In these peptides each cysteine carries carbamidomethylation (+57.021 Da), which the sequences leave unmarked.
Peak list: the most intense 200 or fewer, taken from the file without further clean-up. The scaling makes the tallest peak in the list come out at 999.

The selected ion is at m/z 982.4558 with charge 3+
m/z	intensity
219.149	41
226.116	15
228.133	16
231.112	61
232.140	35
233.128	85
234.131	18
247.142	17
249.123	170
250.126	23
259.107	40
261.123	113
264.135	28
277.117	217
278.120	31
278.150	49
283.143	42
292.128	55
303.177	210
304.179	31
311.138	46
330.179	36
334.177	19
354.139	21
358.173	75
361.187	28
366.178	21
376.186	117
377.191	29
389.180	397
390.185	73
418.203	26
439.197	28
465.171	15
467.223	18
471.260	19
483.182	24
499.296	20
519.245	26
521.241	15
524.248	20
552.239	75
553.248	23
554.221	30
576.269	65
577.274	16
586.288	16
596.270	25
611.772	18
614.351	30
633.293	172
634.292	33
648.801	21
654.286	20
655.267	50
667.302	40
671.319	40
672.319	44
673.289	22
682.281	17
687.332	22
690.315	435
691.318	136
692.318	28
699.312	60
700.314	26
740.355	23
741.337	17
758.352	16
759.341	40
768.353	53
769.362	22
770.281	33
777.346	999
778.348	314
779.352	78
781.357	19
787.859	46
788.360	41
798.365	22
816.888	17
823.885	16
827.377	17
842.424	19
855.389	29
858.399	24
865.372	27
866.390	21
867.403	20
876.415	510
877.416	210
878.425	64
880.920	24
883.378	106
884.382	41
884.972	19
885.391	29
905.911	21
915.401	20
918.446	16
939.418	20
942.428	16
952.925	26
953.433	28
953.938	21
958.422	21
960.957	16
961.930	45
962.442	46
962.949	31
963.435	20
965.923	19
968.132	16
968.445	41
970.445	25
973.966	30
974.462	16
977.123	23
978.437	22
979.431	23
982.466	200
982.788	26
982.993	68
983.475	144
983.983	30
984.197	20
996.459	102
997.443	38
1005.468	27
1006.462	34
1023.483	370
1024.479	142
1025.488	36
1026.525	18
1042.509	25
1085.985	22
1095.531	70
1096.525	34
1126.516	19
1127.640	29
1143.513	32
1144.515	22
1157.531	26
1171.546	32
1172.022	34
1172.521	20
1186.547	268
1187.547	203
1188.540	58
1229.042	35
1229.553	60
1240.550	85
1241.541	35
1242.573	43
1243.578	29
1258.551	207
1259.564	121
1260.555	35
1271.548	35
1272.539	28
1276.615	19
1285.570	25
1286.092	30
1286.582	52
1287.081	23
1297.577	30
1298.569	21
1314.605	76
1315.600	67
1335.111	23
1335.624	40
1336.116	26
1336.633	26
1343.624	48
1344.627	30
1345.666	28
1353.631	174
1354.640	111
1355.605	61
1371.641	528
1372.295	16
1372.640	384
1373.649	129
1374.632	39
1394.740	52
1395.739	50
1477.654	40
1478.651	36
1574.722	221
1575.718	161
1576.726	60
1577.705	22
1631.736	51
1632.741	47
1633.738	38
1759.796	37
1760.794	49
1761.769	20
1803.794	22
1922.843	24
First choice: EFVLDTAETHDIPYQYFVSGGGTDAGR - 99%
PTMs: none
Formula: C131H189N33O45
Calculated mass: 2944.3515 Da
Cleavages seen: 21 of 26
Protein: Glutamyl aminopeptidase (BATR1942_12735, A0ABM5M0B0)
Position in protein: 273-299
Organism: Bacillus atrophaeus
Order not shown by the fragments: E1-F2, T6-T9, G26-R27
Peak assignments: y2 (232.14), y3 (303.18), y4 (418.20), y5 (519.25), y6 (576.27), y7 (633.29), y8 (690.32), y9 (777.35), y9++ (389.18), y10 (876.42), y11 (1023.48), y12 (1186.55), y13 (1314.61), y14 (1477.65), y15 (1574.72), y15++ (787.86), y18++ (970.45), y22++ (1171.55), y23++ (1229.04), y24++ (1285.57), y25++ (1335.11), b2 (277.12), b3 (376.19), b9 (1006.46), b10 (1143.51), b11 (1258.55), b12 (1371.64), b14 (1631.74), b15 (1759.80), b16 (1922.84), b16++ (961.93), y8-H2O (672.32), y8-NH3 (673.29), y9-H2O (759.34), y10-H2O (858.40), y11-H2O (1005.47), y13-NH3 (1297.58), y13-H2O++ (648.80), b2-H2O (259.11), b3-H2O (358.17), b4-H2O (471.26), b5-H2O (586.29), b6-H2O (687.33), b11-H2O (1240.55), b12-H2O (1353.63), b16-H2O++ (952.93), a2 (249.12), FV-CO internal (219.15), PY-CO internal (233.13), FV internal (247.14), PY internal (261.12), YQ-CO internal (264.14), YF-CO internal (283.14), YQ internal (292.13), YF internal (311.14), FVS internal (334.18), THD internal (354.14), HDI internal (366.18), QYF internal (439.20), THDI internal (467.22), ETHD internal (483.18), PYQY internal (552.24), PYQYF internal (699.31), PY-CO internal 13C (234.13), a2 13C (250.13), b2 13C (278.12), y3 13C (304.18), b3 13C (377.19), y6 13C (577.27), y7 13C (634.29), y8 13C (691.32), y8 13C2 (692.32), PYQYF internal 13C (700.31), y9 13C (778.35), y9 13C2 (779.35), y15++ 13C (788.36), y10 13C (877.42), y10 13C2 (878.43), b16-H2O++ 13C (953.43), b16-H2O++ 13C2 (953.94), y11 13C (1024.48), y11 13C2 (1025.49), b10 13C (1144.52), y12 13C (1187.55), y12 13C2 (1188.54), y23++ 13C (1229.55), b11 13C (1259.56), y13-NH3 13C (1298.57), y13 13C (1315.60), y25++ 13C (1335.62), y25++ 13C2 (1336.12), b12-H2O 13C (1354.64), b12 13C (1372.64), b12 13C2 (1373.65), y14 13C (1478.65), y15 13C (1575.72), y15 13C2 (1576.73), b14 13C (1632.74), b14 13C2 (1633.74), b15 13C (1760.79)

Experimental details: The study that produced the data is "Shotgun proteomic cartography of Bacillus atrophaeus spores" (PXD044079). organism=Bacillus atrophaeus ATCC 9372. Conditions of this sample: strain: ATCC 9372; material: spores; extract: SDS-PAGE single band, trypsin digest. Enzyme used for proteolysis: trypsin. Mass spectrometer used: Q Exactive HF.